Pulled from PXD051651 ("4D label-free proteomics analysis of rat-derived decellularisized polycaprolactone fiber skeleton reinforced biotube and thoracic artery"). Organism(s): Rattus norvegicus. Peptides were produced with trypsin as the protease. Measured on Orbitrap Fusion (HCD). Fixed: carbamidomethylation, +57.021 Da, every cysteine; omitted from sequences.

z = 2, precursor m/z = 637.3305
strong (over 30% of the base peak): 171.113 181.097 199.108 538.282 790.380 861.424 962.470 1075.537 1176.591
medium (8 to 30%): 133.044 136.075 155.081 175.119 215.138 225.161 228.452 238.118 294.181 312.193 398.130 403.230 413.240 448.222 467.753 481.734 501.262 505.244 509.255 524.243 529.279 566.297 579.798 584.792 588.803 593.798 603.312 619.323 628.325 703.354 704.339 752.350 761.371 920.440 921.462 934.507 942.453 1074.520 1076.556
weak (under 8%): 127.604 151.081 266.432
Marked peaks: 962.470 is y8, 790.380 is y6, 861.424 is y7, 181.097 is b2-H2O, 199.108 is b2, 1176.591 is y10, 538.282 is y9^2+, 171.113 is a2, 175.119 is y1, 588.803 is y10^2+, 294.181 is b3-H2O, 703.354 is y5, 481.734 is y8^2+, 628.325 is parent-H2O^2+, 579.798 is y10-H2O^2+, 312.193 is b3, 403.230 is y3, 529.279 is y9-H2O^2+, 566.297 is y4, 215.138 is internal TL, 413.240 is b4, 136.075 is Y immonium
Possible sequences:
1) PTLTASHYLDR (very strong, 99%)
Modified residues: none
Theoretical neutral mass: 1272.6463 Da
Precursor error: +0.2 ppm
Matched intensity: 63%
Bonds covered: 9 of 10
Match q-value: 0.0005
Measured neutral mass: 1272.646 Da
Cleavage: one end was not made by the enzyme
Stretches of unproven order: L9-D10